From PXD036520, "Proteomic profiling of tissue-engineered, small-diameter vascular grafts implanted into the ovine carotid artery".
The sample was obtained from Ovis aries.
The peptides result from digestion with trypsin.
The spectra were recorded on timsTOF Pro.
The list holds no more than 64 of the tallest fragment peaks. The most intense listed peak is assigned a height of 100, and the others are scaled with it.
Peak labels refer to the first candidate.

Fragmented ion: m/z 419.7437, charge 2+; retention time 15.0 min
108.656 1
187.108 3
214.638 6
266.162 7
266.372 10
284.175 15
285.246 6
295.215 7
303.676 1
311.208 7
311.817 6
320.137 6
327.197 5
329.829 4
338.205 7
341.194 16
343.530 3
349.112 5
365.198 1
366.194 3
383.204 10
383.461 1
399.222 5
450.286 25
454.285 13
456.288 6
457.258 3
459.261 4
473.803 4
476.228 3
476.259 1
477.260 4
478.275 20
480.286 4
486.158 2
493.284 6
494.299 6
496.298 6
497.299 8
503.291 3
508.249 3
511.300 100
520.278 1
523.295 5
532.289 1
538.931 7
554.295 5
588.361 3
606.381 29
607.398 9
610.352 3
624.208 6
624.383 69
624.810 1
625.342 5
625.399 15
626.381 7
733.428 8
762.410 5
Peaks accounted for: {"187.108": "a2+", "266.162": "y2-H2O+", "284.175": "y2+", "341.194": "y3+", "480.286": "b5-H2O+", "511.300": "y5+", "624.383": "y6+"}
Match: DVLGLGHK - almost certain
Modified residues: none
Chemical formula: C37H63N11O11
Precursor mass error: +2.4 ppm
Cleavages seen: 4 of 7
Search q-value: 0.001
Order not fixed by the main ion series: D1-V2, G4-L5, H7-K8